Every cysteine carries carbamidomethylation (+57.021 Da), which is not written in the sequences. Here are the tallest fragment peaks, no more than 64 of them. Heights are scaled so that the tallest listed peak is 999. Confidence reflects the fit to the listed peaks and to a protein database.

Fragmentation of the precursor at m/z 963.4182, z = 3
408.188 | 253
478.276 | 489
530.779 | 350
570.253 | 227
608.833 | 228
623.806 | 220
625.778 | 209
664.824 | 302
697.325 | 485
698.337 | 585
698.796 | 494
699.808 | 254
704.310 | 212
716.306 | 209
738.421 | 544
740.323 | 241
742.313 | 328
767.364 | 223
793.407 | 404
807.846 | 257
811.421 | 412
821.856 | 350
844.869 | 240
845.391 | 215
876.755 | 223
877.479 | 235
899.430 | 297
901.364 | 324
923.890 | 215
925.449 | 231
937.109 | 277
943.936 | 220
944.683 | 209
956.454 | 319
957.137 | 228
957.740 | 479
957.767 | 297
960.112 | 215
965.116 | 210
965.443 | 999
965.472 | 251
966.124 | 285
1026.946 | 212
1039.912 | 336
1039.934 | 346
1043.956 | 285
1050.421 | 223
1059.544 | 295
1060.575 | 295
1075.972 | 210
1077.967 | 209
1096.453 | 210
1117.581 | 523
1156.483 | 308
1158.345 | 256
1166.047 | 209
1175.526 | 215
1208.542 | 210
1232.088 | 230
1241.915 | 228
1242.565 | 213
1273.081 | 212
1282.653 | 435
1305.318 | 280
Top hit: FSTFDHHVYDFSGTCNYIFAATCK
Confidence: 70%
Precursor neutral mass: 2887.233 Da
Fragment assignments: [(408.19, "y3"), (697.33, "y6"), (698.80, "b11++"), (742.31, "b12++"), (901.36, "b15++"), (956.45, "y8-NH3"), (957.74, "parent-NH3+++"), (1039.91, "b17++"), (1096.45, "b18++")]

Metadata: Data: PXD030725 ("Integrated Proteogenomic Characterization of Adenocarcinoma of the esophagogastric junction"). The sample was sourced from Homo sapiens. Recorded for this sample: material: esophagogastric junction tissue. Protein digestion was performed with trypsin. Measurements were performed with autoflex as the instrument.